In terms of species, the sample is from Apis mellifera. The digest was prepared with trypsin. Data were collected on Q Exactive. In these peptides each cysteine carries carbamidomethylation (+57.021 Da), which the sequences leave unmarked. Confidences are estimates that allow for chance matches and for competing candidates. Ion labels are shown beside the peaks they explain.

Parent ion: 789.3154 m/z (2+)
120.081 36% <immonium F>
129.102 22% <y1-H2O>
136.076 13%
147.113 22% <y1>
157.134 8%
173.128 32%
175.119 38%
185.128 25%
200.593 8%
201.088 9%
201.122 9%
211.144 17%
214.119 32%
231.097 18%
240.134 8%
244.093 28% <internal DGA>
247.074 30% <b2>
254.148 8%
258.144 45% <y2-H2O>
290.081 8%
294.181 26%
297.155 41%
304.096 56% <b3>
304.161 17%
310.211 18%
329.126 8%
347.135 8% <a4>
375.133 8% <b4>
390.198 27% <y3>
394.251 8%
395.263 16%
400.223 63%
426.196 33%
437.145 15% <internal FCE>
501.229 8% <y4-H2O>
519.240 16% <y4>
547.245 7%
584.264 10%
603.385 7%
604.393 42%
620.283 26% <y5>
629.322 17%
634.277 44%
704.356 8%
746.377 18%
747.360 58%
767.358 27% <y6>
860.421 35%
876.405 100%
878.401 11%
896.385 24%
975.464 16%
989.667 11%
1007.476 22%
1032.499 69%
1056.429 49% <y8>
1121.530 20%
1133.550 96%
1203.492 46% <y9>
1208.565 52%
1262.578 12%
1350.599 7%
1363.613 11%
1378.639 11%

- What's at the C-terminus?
  K = lysine.

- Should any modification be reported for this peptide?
  No, none.

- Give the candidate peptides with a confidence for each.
  1) MDGAFCEFTENEK - confident
Probably mixed in: SIGLSNFNSQQIDR, 2+, precursor 789.90. Ions: 175.119 -> y1, 201.122 -> b2, 746.377 -> y6, 860.421 -> y7, 1121.530 -> y9, 1208.565 -> y10